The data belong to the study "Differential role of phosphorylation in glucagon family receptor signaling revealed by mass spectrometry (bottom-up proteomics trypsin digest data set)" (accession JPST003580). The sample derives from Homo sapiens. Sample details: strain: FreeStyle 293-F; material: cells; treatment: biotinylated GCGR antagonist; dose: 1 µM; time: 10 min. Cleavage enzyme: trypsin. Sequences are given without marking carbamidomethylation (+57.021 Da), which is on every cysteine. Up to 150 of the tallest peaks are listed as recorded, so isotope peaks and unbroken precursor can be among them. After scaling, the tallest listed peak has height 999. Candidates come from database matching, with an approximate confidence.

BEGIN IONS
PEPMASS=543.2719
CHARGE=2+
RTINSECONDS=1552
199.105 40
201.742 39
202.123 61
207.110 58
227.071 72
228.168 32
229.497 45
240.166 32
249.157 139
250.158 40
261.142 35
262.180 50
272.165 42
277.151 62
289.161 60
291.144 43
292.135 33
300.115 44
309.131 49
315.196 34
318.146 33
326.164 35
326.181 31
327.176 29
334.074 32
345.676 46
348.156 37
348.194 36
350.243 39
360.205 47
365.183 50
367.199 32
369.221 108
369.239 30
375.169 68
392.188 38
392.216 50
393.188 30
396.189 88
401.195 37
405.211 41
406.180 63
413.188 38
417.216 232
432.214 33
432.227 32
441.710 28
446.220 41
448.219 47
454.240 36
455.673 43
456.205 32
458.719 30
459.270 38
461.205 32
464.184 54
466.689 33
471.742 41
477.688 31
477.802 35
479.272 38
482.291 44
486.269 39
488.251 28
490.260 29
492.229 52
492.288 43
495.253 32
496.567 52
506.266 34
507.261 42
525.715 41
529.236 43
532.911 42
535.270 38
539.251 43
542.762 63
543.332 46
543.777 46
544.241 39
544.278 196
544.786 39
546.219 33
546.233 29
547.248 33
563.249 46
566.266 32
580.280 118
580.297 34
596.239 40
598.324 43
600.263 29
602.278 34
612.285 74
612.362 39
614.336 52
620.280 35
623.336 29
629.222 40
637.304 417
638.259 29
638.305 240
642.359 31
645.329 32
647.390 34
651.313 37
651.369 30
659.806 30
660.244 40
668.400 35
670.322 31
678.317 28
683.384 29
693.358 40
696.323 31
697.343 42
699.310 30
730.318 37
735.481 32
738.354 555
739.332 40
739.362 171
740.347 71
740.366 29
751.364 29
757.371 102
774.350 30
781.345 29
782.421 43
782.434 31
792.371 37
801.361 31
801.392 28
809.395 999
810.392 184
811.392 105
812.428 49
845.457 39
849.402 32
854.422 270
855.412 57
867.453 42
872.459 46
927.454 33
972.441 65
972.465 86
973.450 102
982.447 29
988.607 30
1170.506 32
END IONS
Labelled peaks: a2 (249.157), a2 isotope (250.158), b2 (277.151), y3 (289.161), b3 (348.194), y4 (360.205), y9-H2O^2 (396.189), y5 (417.216), b5-H2O (488.251), b5 (506.266), y6-NH3 (563.249), y6 (580.280), y7-NH3 (620.280), y7 (637.304), y7 isotope (638.305), b6-H2O (651.313), y8 (738.354), y8 isotope (739.362), y8 2nd isotope (740.366), y9-NH3 (792.371), y9 (809.395), y9 isotope (810.392), y9 2nd isotope (811.392), y10 (972.465)
Proposed peptides:
- LYATGYGAGGR - confident, 99%
Mods: none | Formula: C48H72N14O15 | Theoretical neutral mass: 1084.5302 Da | Mass error: -0.8 ppm | Explained intensity: 41% | Bond coverage: 8 of 10 | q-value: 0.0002 | Protein: E3 ubiquitin-protein ligase HERC2 (HERC2, O95714) | Protein positions: 4006-4016 | Taxon: Homo sapiens | Precursor neutral mass: 1084.529 Da